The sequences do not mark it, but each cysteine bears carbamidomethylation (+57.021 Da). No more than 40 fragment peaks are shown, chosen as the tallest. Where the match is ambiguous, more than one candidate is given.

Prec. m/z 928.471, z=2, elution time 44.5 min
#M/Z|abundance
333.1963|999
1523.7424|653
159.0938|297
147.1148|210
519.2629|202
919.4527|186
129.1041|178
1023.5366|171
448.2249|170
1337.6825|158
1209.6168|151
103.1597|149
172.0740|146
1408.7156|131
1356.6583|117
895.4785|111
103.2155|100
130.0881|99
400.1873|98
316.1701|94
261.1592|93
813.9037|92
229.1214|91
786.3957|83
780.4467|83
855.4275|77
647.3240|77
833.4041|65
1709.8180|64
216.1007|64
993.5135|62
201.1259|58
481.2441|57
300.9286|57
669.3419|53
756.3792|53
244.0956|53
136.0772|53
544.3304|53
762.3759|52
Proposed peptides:
1. GNLPVREEQWQADWK (confidence 99%)
Formula: C83H122N24O25; Matched intensity: 72%; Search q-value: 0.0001; Source protein: Isoleucine--tRNA ligase (ileS, A0AAW9KAK8); Residues: 18-32; Measured neutral mass: 1854.927 Da
Peaks accounted for:
129.1041 y1-H2O
130.0881 y1-NH3
147.1148 y1
159.0938 imm. W
172.0740 b2
316.1701 y2-NH3
333.1963 y2
448.2249 y3
519.2629 y4
647.3240 y5
669.3419 b11++
762.3759 b13++
786.3957 y12++
833.4041 y6
895.4785 b8
1023.5366 b9
1209.6168 b10
1337.6825 b11
1408.7156 b12
1523.7424 b13
1709.8180 b14

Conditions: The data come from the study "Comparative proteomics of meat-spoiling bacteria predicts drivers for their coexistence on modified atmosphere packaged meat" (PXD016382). Recorded for this sample: material: bacterial cells; medium: meat simulation medium; time: exponential growth phase. Digestion: trypsin. Data were collected with HCD fragmentation on Q Exactive HF-X.